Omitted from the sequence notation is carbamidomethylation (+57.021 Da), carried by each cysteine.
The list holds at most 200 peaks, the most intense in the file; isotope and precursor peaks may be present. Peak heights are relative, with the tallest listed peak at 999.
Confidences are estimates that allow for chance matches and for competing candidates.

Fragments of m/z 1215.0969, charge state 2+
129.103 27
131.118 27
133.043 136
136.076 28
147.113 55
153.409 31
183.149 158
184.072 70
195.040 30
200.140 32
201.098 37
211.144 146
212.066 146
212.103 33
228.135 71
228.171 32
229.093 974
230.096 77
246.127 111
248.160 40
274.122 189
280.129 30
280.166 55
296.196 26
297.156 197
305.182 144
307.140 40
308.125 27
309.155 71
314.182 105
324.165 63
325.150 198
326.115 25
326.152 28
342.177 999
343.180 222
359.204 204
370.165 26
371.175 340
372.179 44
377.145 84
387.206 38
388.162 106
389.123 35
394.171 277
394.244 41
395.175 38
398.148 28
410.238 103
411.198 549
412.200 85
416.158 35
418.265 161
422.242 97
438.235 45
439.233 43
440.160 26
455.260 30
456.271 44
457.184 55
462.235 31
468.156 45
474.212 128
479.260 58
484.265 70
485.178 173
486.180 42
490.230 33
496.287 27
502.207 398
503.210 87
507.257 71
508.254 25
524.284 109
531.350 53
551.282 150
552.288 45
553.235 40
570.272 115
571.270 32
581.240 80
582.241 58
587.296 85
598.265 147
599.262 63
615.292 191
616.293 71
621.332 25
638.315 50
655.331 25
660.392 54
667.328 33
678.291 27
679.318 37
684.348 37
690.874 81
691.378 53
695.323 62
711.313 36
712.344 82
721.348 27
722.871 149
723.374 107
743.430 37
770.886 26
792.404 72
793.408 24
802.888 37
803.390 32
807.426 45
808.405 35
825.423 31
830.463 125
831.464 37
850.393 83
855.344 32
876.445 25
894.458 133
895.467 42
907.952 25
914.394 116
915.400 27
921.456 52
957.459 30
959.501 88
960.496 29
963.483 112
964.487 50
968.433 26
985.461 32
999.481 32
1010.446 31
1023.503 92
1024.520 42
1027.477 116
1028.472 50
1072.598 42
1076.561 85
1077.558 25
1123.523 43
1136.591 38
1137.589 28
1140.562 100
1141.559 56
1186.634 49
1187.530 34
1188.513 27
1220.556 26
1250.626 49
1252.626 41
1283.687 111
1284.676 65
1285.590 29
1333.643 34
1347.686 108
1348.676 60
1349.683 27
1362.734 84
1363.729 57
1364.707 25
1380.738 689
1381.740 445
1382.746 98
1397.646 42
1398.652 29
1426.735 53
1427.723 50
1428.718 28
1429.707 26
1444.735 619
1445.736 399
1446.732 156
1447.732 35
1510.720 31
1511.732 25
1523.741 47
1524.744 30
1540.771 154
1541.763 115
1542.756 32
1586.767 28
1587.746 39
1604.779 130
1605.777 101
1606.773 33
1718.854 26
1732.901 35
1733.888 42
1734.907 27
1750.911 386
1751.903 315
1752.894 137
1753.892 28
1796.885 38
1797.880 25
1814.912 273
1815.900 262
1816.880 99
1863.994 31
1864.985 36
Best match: NNLCLPICPPNIESM(ox)EILGTK
Confidence in the match: secure
Other contenders: none close
Chemical formula: C103H173N27O34S3 | Monoisotopic mass: 2428.1800 Da | Mass error: -0.3 ppm | Intensity explained: 70% | Bond coverage: 19 of 20 | Protein match: Lymphocyte antigen 6A-2/6E-1 (Ly6a, P05533) | Taxon: Mus musculus | Measured neutral mass: 2428.179 Da
Matched peaks: b3 = 342.18 | b2 = 229.09 | y13-CH4SO = 1380.74 | y13 = 1444.74 | y13-CH4SO isotope = 1381.74 | y13 isotope = 1445.74 | b4 = 502.21 | y16-CH4SO = 1750.91 | CLP internal = 371.18 | y16-CH4SO isotope = 1751.90 | y16 = 1814.91 | y16 isotope = 1815.90 | b3 isotope = 343.18 | b3-NH3 = 325.15 | b5 = 615.29 | LC internal = 274.12 | b4-NH3 = 485.18 | y4 = 418.27 | LP-CO internal = 183.15 | y13 2nd isotope = 1446.73 | y14-CH4SO = 1540.77 | PPNIE internal = 551.28 | y13++ = 722.87 | b5-NH3 = 598.27 | b2-NH3 = 212.07 | LP internal = 211.14 | y3 = 305.18 | y16-CH4SO 2nd isotope = 1752.89 | C(cam) immonium = 133.04 | y8 = 894.46 | y14 = 1604.78 | a4 = 474.21 | y8-CH4SO = 830.46 | y14-CH4SO isotope = 1541.76 | LC-CO internal = 246.13 | y12-CH4SO = 1283.69 | y12 = 1347.69 | y13++ isotope = 723.37 | NLC internal = 388.16 | a3 = 314.18 | y14 isotope = 1605.78 | y13-CH4SO 2nd isotope = 1382.75 | PPNI internal = 422.24 | y9 = 1023.50 | y9-CH4SO = 959.50 | b4 isotope = 503.21 | a5 = 587.30 | b6 = 712.34 | y13-CH4SO++ = 690.87 | b2 isotope = 230.10 | b5 isotope = 616.29 | PPN internal = 309.16 | NL internal = 228.14 | b3-H2O = 324.17 | b6-NH3 = 695.32 | y1 = 147.11 | y6 = 660.39 | y13-H2O = 1426.74 | y13-CH4SO++ isotope = 691.38 | y5 = 531.35 | PPNIES internal = 638.32 | y11 = 1250.63 | y11-CH4SO = 1186.63 | y7 = 807.43 | PPNIE internal isotope = 552.29 | CLP internal isotope = 372.18 | y8 isotope = 895.47 | b4-NH3 isotope = 486.18 | y2 = 248.16 | y14-NH3 = 1587.75 | y16-H2O = 1796.89 | y10 = 1136.59 | LCL internal = 387.21 | y7-CH4SO = 743.43 | PICPPN internal = 679.32 | y8-CH4SO isotope = 831.46 | a2 = 201.10 | y14++ = 802.89 | a6 = 684.35 | y17-CH4SO isotope = 1864.99 | b7-NH3 = 808.41 | y13 3rd isotope = 1447.73 | PN internal = 212.10 | y14 2nd isotope = 1606.77 | b8 = 985.46 | y14++ isotope = 803.39 | NL-CO internal = 200.14 | y14-CH4SO 2nd isotope = 1542.76 | y17-CH4SO = 1863.99 | b7 = 825.42 | a8 = 957.46 | y9-CH4SO isotope = 960.50 | y14-H2O = 1586.77 | y10 isotope = 1137.59 | b3-NH3 isotope = 326.15 | y16-CH4SO 3rd isotope = 1753.89 | y1-H2O = 129.10 | b8-NH3 = 968.43 | y14-CH4SO++ = 770.89 | y16-H2O isotope = 1797.88 | y16++ = 907.95 | y8-H2O = 876.45

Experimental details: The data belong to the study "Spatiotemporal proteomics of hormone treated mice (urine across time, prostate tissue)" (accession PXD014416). The sample originates from Mus musculus. Conditions of this sample: material: urine; treatment: untreated (before hormone pellet); time: 0 weeks. The proteins had been digested by trypsin. Instrument and fragmentation method: Q Exactive, HCD.